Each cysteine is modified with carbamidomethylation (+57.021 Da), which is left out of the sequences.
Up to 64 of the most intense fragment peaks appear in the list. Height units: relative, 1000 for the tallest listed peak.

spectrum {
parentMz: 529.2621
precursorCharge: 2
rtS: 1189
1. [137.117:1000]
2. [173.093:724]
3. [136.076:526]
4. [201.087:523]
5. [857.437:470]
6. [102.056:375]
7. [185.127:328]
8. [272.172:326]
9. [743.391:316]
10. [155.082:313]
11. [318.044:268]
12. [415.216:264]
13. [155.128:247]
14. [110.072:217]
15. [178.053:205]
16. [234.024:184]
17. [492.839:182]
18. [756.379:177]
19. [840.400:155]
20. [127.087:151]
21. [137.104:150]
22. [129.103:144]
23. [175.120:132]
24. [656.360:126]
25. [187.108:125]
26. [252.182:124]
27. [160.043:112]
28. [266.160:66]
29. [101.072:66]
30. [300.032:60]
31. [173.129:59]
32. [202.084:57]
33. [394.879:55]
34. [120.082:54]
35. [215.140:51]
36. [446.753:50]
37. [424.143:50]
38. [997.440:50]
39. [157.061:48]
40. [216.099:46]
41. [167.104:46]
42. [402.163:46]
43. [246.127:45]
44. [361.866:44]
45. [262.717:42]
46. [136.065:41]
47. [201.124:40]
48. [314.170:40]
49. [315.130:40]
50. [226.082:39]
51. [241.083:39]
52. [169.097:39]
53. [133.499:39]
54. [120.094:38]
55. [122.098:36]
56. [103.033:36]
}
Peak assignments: 185.13: y1 +R(+10) | 314.17: y2 +E | 415.22: y3 +T | 656.36: y5 +QL | 743.39: y6 +S | 857.44: y7 +N | 201.09: b2 +AE | 315.13: b3 +N | 402.16: b4 +S | 840.40: y7-NH3 | 173.09: a2 | 101.07: imm(Q) | 102.06: imm(E)
Putative peptide: AENSQLTER(+10) (prob. 99%)
Modifications: a heavy SILAC label on R9
Formula: C35[13C]6H70N10[15N]4O18
Calculated mass: 1056.5075 Da
Mass error: +2.0 ppm
Source protein: Ribosome-binding protein 1 (RRBP1, Q9P2E9)

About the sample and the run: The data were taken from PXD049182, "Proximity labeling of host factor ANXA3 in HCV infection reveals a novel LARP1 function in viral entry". Sample details: organism: Homo sapiens; hepatitis C virus; strain: Huh7.5; material: cell lysate streptavidin pull-down; extract: biotinylated proteins, streptavidin enrichment, in-gel trypsin digest. Digestion of the proteins employed trypsin. MS2 spectra: HCD, acquired on Q Exactive.